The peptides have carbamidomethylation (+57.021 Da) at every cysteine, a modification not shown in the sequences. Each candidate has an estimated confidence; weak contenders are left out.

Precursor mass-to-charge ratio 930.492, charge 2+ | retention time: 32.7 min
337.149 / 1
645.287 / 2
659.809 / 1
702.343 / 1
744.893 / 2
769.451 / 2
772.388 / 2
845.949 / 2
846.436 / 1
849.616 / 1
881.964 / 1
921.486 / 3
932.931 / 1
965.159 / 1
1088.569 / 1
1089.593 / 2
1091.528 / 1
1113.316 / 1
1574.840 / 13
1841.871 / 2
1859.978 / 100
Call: VADPSSSKFTAPLVDTPK - weak
Measured neutral mass: 1858.969 Da
Matched peaks:
1859.978 → p
1574.840 → y15
921.486 → p-H2O(2+)
769.451 → y7
772.388 → b8
1091.528 → b11

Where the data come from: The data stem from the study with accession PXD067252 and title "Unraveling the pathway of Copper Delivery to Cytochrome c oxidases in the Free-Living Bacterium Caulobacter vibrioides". Sample origin: Caulobacter vibrioides NA1000. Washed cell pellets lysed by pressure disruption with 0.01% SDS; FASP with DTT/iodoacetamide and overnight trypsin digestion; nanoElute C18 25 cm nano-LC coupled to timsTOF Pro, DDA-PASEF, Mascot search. The sample: strain: NA1000; material: whole cells. The digestion used trypsin. Mass spectrometer used: timsTOF Pro.